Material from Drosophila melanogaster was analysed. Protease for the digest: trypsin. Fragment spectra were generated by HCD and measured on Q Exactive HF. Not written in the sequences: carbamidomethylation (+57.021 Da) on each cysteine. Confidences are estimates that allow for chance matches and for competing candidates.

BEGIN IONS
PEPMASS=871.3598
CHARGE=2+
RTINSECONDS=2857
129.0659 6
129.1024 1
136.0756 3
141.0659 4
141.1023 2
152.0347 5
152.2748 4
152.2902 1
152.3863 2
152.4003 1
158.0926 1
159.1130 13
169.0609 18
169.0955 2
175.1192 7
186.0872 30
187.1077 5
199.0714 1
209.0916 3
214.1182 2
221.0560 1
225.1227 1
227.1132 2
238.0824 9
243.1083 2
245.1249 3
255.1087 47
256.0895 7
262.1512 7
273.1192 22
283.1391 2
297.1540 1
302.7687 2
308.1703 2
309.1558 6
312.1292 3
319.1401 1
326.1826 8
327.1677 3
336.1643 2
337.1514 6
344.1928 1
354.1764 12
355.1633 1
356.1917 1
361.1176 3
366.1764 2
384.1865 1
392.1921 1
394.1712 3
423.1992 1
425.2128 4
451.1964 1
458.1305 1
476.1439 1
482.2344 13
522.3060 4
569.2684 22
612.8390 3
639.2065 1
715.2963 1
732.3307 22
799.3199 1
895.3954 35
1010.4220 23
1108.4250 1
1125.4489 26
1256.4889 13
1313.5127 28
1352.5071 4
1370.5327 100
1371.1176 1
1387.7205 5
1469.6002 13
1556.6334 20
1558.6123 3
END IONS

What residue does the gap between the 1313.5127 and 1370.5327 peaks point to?
The separation is 57.0200, consistent with glycine (G) at residue mass 57.0215.

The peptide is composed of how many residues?
Its length is 16 residues.

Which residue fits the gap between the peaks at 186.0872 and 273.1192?
The gap is 87.0320, which matches serine (S), residue mass 87.0320.

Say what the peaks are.
y1 175.1192
y2 262.1512
y3 425.2128
y4 482.2344
y5 569.2684
y6 732.3307
y7 895.3954
y8 1010.4220
y9 1125.4489
y10 1256.4889
y11 1313.5127
y12 1370.5327
y13 1469.6002
y14 1556.6334
b2 186.0872
b3 273.1192
y9-17 1108.4250
b2-17 169.0609
b3-18 255.1087
b3-17 256.0895
b4-18 354.1764
b4-17 355.1633
a2 158.0926
a3 245.1249
internal SV-28 159.1130
internal SV-18 169.0955
internal SV 187.1077
internal VGG 214.1182
internal GGMD 361.1176
imm Y 136.0756

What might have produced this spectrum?
1. GQSVGGMDDYYSGYSR [99%]

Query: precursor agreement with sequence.
The error is 0.0 ppm, given a calculated m/z of 871.3598.

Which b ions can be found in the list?
b2 and b3.